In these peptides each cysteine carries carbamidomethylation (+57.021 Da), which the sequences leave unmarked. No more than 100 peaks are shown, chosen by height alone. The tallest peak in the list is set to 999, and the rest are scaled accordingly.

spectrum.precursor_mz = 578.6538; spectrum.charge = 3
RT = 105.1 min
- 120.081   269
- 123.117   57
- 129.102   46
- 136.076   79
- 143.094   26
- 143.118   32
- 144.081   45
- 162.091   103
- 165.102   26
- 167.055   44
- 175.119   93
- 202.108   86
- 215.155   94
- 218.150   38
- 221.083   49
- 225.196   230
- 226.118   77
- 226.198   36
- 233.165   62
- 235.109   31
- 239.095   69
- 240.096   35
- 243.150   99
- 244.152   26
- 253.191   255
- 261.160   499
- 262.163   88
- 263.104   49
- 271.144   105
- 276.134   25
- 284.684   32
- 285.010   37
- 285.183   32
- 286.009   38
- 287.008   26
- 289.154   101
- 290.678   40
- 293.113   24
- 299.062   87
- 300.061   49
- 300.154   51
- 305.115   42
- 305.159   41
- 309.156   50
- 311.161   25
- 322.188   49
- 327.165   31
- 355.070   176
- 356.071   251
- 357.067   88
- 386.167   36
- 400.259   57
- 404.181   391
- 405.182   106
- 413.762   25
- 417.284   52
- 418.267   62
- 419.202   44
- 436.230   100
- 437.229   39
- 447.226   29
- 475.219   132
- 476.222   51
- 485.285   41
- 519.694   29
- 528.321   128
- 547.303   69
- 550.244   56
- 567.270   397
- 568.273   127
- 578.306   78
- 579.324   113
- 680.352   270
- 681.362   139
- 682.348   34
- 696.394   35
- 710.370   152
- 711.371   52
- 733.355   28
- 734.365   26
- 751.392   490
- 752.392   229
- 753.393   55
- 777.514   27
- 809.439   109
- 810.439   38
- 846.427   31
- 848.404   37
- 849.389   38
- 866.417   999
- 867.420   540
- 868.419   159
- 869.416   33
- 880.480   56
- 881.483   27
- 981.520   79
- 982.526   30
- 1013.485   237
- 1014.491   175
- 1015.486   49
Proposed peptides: {"[+26.0157]-ILFQPQTAVYESLAK": "75%", "other": "25%"}
Precursor neutral mass: 1732.940 Da
Assigned peaks:
* 120.08 = F immonium
* 129.10 = y1-18
* 136.08 = Y immonium
* 218.15 = y2
* 225.20 = a2
* 226.20 = a2 isotope
* 253.19 = b2
* 400.26 = b3
* 418.27 = y4
* 528.32 = b4
* 547.30 = y5
* 710.37 = y6
* 711.37 = y6 isotope
* 809.44 = y7
* 810.44 = y7 isotope
* 880.48 = y8
* 881.48 = y8 isotope
* 981.52 = y9
* 982.53 = y9 isotope

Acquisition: Biological source: Mus musculus. Experimental condition: strain: C57BL/6; material: jejunum enterocytes. The proteins were cleaved with trypsin. These are HCD spectra.